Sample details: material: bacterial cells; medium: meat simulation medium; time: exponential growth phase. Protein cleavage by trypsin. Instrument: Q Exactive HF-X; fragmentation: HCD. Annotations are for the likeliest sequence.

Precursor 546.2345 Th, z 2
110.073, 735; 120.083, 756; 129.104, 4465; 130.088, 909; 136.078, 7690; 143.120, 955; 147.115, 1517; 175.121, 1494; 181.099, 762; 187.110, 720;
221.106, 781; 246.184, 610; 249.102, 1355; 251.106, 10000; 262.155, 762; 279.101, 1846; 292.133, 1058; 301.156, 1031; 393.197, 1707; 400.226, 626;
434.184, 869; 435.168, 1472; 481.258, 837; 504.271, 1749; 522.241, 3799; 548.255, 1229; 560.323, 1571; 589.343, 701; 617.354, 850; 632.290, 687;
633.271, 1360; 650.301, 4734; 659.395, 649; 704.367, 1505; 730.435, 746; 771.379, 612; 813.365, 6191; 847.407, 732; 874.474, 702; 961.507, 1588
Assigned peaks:
ion	m/z
y1 +R	175.121
y2 +S	262.155
y3 +M	393.197
y4 +E	522.241
y5 +Q	650.301
y6 +Y	813.365
b2 +DY	279.101
y5-H2O	632.290
y5-NH3	633.271
a2	251.106
int YQ	292.133
imm(Y)	136.078
Top hit: DYYQEMSR, high, 99%
Mods: none | Chemical formula: C46H66N12O17S | Calculated monoisotopic mass: 1090.4390 Da | Precursor mass error: +14.2 ppm | From protein: RNA polymerase factor sigma-54 (CKN69_00535, A0A7Z8D0V0) | Location: 270-277 | Species: Carnobacterium divergens | Stretches of unproven order: D1-Y2
Another precursor seems to contribute: QHADLISGIDKENAK/3 at m/z 546.96, with y1 147.115, y5 589.343, y6 704.367, y8 874.474, y9 961.507